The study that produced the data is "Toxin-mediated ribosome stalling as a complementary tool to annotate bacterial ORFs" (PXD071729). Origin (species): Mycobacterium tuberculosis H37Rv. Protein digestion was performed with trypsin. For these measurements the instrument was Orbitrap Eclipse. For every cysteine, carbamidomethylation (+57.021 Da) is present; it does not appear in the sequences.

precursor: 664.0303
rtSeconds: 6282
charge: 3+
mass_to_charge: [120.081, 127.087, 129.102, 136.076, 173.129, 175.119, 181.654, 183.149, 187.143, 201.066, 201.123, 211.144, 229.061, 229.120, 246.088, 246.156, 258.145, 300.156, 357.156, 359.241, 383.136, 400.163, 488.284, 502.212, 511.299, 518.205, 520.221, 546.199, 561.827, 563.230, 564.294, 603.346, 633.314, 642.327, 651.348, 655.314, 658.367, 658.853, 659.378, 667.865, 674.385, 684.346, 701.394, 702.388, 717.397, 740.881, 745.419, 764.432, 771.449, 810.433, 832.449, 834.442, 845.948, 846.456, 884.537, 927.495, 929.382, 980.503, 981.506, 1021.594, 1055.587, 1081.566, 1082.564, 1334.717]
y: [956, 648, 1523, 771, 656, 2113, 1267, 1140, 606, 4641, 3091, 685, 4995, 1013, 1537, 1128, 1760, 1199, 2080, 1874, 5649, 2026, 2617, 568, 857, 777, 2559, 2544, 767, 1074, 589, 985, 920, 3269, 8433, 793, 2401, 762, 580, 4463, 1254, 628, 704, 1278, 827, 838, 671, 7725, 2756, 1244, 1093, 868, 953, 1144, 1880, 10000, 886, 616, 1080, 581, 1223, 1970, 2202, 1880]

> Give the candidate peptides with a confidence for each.
SGLLDAVPDTHLLGAGAINR - 99%

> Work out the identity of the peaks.
  175.12 y1
  258.15 b3
  511.30 y10(2+)
  561.83 y11(2+)
  658.37 y7
  658.85 y13-18(2+)
  667.87 y13(2+)
  717.40 y14(2+)
  771.45 y8
  810.43 y16(2+)
  884.54 y9
  1021.59 y10
  1334.72 y13

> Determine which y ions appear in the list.
y1, y7, y8, y9, y10, y11, y13, y14 and y16.

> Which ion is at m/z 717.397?
m/z 717.397 corresponds to y14(2+), i.e. the last 14 residues (VPDTHLLGAGAINR), charge 2+.